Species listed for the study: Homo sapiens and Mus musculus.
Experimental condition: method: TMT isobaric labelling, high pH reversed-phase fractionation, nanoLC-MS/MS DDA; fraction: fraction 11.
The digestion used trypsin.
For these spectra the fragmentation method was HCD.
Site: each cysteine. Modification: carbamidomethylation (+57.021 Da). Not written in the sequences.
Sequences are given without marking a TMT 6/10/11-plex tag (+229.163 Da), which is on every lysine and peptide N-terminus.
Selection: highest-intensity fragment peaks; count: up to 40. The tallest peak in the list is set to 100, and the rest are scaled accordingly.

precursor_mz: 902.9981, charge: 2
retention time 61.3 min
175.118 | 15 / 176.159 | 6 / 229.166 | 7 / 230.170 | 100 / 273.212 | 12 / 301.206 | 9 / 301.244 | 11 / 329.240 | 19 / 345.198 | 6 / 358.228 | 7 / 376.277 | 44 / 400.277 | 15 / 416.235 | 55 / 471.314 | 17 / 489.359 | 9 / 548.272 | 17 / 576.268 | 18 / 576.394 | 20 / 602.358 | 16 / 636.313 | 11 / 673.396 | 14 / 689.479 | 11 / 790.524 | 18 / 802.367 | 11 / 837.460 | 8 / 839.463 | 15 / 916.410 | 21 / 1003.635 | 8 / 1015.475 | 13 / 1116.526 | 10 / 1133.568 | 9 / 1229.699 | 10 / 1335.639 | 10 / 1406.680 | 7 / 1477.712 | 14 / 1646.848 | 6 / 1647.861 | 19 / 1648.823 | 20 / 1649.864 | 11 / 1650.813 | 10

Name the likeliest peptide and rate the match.
1. ADCPENVTLSLK (99%)

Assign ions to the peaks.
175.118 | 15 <?> / 176.159 | 6 <?> / 229.166 | 7 <?> / 230.170 | 100 <intact tag> / 273.212 | 12 <a1> / 301.206 | 9 <b1> / 301.244 | 11 <?> / 329.240 | 19 <?> / 345.198 | 6 <?> / 358.228 | 7 <?> / 376.277 | 44 <y1> / 400.277 | 15 <?> / 416.235 | 55 <b2> / 471.314 | 17 <?> / 489.359 | 9 <y2> / 548.272 | 17 <a3> / 576.268 | 18 <b3> / 576.394 | 20 <y3> / 602.358 | 16 <?> / 636.313 | 11 <?> / 673.396 | 14 <?> / 689.479 | 11 <y4> / 790.524 | 18 <y5> / 802.367 | 11 <b5> / 837.460 | 8 <?> / 839.463 | 15 <?> / 916.410 | 21 <b6> / 1003.635 | 8 <y7> / 1015.475 | 13 <b7> / 1116.526 | 10 <b8> / 1133.568 | 9 <?> / 1229.699 | 10 <?> / 1335.639 | 10 <?> / 1406.680 | 7 <?> / 1477.712 | 14 <?> / 1646.848 | 6 <?> / 1647.861 | 19 <?> / 1648.823 | 20 <?> / 1649.864 | 11 <?> / 1650.813 | 10 <?>
Probably mixed in: VAAMAPVTAEGFQER (2+), giving y1 175.118, b2 400.277, b3 471.314, b4 602.358, y5 636.313, b5 673.396, y10 1133.568, y12 1335.639, y13 1406.680, y14 1477.712